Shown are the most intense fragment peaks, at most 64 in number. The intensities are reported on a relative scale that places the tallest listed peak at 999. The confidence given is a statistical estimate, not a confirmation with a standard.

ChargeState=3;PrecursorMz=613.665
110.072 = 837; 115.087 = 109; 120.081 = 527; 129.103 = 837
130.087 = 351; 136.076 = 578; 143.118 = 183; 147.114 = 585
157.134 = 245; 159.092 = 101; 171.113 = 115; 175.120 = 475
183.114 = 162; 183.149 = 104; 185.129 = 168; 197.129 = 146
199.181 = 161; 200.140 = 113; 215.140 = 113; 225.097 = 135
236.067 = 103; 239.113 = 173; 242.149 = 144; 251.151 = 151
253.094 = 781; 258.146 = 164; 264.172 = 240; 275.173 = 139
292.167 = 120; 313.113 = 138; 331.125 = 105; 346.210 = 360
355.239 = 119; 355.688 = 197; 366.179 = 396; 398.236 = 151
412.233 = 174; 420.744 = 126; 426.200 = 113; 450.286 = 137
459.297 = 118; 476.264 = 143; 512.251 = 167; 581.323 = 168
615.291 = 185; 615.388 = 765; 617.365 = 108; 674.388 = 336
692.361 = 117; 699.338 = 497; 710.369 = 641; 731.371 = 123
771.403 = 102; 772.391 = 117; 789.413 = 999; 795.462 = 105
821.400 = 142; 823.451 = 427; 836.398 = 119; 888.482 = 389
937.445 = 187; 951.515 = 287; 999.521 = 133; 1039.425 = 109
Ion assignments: 129.103 = y1-H2O, 110.072 = H immonium, 710.369 = b6, 147.114 = y1, 823.451 = b7, 346.210 = y3, 130.087 = y1-NH3, 674.388 = y7, 951.515 = b8, 355.688 = b6 2+, 412.233 = b7 2+, 581.323 = b5, 258.146 = y2-NH3, 183.114 = b2-NH3, 476.264 = b8 2+, 275.173 = y2, 450.286 = b4, 459.297 = y4, 692.361 = b6-H2O, 200.140 = b2, 617.365 = y6, 795.462 = a7, 771.403 = y8-NH3
Rank 1: KAHLMEIQVNGGTIAQK isolated at M+1
Reliability: strong, 90%
Modified residues: none
Formula: C79H136N24O24S
Theoretical neutral mass: 1836.9880 Da
Explained intensity: 40%
Backbone bonds with an ion: 12 of 16

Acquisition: The enzyme used for digestion was trypsin. Fragmentation | HCD.